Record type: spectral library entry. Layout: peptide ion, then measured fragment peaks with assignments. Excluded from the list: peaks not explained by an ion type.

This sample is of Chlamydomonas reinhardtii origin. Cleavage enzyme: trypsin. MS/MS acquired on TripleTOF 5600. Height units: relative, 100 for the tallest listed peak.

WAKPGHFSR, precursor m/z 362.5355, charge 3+
    159.092  20.9 (imm(W))
    258.121  8.0 (b2)
    262.155  17.7 (y2)
    273.644  9.7 (y4 2+)
    356.851  30.6 (p-NH3 3+)
    409.224  49.9 (y3)
    414.730  8.9 (y7 2+)
    546.280  12.9 (y4)
    603.306  17.7 (y5)
    660.335  11.3 (b6-NH3)
    700.357  100.0 (y6)
    899.502  19.3 (y8)
Assignment confidence: 0.90

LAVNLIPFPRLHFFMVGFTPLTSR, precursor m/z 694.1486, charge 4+
    120.084  20.8 (imm(F))
    185.133  18.0 (b2)
    200.143  11.4 (int(NL-CO))
    214.122  24.5 (int(VN))
    228.138  23.5 (int(NL))
    245.130  7.6 (y2-NH3)
    287.178  16.8 (y5 2+)
    312.197  6.9 (int(TPL))
    327.208  29.7 (int(VNL))
    341.222  14.3 (int(NLI))
    346.181  6.7 (y3-NH3)
    363.206  14.4 (y3)
    398.244  22.5 (b4)
    476.288  18.5 (y4)
    483.335  8.1 (a5)
    494.305  10.1 (b5-NH3)
    511.332  14.8 (b5)
    556.313  10.6 (y5-NH3)
    573.343  100.0 (y5)
    624.425  6.5 (b6)
    674.394  21.5 (y6)
    748.434  19.0 (int(PFPRLH))
    798.447  7.0 (int(PRLHFF))
    821.453  18.0 (y7)
    833.493  6.6 (b14 2+)
    878.480  69.1 (y8)
    953.522  5.7 (y16 2+)
    977.548  26.8 (y9)
    1066.594  8.4 (y18-H2O 2+)
    1075.583  65.1 (y18 2+)
    1108.603  16.1 (y10)
Assignment confidence: 0.99